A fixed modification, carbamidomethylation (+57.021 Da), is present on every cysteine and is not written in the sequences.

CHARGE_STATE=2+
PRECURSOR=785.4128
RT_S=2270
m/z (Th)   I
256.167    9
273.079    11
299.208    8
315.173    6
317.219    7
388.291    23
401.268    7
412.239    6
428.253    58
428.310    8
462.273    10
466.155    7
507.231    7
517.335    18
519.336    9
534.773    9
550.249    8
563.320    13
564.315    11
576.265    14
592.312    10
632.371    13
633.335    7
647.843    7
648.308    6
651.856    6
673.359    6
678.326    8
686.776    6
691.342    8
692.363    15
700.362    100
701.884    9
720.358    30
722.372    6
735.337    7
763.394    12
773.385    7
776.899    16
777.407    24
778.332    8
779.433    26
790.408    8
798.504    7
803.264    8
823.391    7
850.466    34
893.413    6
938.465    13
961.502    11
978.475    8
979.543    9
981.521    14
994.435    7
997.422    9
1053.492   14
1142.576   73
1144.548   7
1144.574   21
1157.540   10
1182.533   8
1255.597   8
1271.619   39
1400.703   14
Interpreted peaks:
388.29  y(3)
517.34  y(4)
779.43  y(6)
850.47  y(7)
1142.58  y(9)
1271.62  y(10)
700.36  y(11)++
299.21  b(3)
428.25  b(4)
720.36  b(6)
938.47  b(8)
1053.49  b(9)
1182.53  b(10)
648.31  b(11)++
961.50  y(8)-H2O
773.39  b(7)-H2O
692.36  a(6)
776.90  precursor-NH3++
550.25  internal KEYE
777.41  precursor-NH3++ isotope
Candidates:
  GLKEYEAFDELKK, 99%
Formula: C72H112N16O23
Calculated mass: 1568.8086 Da
Error: +1.5 ppm
Intensity explained: 58%
Bonds covered: 9 of 12
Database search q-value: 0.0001
Order taken from the database: G1-L2, Y5-E6

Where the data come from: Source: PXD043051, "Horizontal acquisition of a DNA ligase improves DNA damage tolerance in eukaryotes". The biological material was derived from Adineta vaga. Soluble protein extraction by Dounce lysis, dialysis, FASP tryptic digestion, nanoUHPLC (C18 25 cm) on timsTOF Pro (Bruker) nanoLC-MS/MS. The peptides come from proteins digested with trypsin. What were the spectra measured on? timsTOF Pro.